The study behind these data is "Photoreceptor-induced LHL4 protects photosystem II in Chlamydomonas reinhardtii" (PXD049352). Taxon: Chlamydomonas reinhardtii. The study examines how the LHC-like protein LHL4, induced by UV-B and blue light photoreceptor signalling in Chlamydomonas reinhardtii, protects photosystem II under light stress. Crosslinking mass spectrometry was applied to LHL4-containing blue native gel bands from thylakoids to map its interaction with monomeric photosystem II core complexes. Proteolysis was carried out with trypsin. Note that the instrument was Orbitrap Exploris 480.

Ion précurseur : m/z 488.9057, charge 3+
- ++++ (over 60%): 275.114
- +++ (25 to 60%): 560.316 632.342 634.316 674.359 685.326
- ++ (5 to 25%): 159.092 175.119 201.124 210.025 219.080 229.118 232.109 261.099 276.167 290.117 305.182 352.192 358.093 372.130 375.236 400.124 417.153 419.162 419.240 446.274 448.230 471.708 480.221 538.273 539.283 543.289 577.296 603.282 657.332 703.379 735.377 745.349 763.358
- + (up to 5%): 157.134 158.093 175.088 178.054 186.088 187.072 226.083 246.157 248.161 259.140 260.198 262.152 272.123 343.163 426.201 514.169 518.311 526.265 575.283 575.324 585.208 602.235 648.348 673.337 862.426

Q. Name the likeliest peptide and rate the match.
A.
* M[+15.9949]AAEAIVEGSANGTK, confident, 99%

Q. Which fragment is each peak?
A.
* 248.161 = y2
* 305.182 = y3
* 577.296 = y6
* 634.316 = y7
* 763.358 = y8
* 862.426 = y9
* 219.080 = b2
* 290.117 = b3
* 419.162 = b4
* 603.282 = b6
* 745.349 = y8-H2O
* 426.201 = b5-CH4SO
* 539.283 = b6-CH4SO
* 575.283 = a6

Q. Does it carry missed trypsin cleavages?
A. None.

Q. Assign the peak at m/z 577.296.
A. Peak m/z 577.296 -> y6: the last 6 residues (SANGTK), charge 1+.

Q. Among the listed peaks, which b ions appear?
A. b2, b3, b4 and b6.

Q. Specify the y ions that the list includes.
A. y2, y3, y6, y7, y8 and y9.